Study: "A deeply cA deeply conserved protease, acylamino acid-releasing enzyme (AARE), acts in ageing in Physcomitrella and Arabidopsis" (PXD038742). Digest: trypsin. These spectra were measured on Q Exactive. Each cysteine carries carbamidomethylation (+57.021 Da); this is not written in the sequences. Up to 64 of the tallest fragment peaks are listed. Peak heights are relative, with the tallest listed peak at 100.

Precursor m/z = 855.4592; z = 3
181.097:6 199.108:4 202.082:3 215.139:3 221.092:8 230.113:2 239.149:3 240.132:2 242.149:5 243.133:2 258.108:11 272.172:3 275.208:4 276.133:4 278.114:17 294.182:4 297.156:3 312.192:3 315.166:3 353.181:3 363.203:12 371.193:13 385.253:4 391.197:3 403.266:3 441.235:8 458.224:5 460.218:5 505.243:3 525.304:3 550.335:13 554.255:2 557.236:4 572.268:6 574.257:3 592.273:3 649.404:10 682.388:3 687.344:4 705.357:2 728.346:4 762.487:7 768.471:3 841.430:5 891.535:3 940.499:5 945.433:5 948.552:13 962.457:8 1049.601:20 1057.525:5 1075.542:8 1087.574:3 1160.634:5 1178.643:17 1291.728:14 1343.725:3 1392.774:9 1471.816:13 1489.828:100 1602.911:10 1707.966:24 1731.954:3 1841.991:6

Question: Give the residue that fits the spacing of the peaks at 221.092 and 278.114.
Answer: Delta = 57.022; match: glycine (G) (residue mass 57.021).

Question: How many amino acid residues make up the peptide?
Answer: 23 residues.

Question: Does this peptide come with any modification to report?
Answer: Nope.

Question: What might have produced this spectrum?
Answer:
* YGGINSIQEIPTLETGEIVFQKK (99%)

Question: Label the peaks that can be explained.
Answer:
275.208  y2+
403.266  y3+
550.335  y4+
649.404  y5+
762.487  y6+
891.535  y7+
948.552  y8+
1049.601  y9+
525.304  y9++
1178.643  y10+
1291.728  y11+
1392.774  y12+
1489.828  y13+
1602.911  y14+
1731.954  y15+
221.092  b2+
278.114  b3+
391.197  b4+
505.243  b5+
592.273  b6+
705.357  b7+
962.457  b9+
1075.542  b10+
385.253  y3-H2O+
1160.634  y10-H2O+
1471.816  y13-H2O+
1841.991  y16-H2O+
574.257  b6-H2O+
687.344  b7-H2O+
945.433  b9-NH3+
1057.525  b10-H2O+
363.203  a4+
181.097  internal PT-H2O
199.108  internal PT
202.082  internal NS
215.139  internal TL
230.113  internal QE-CO
242.149  internal IQ
243.133  internal EI
258.108  internal QE
276.133  internal FQ
294.182  internal IPT-H2O
297.156  internal INS-H2O
312.192  internal IPT
315.166  internal INS
353.181  internal IQE-H2O
371.193  internal IQE
441.235  internal EIPT
458.224  internal SIQE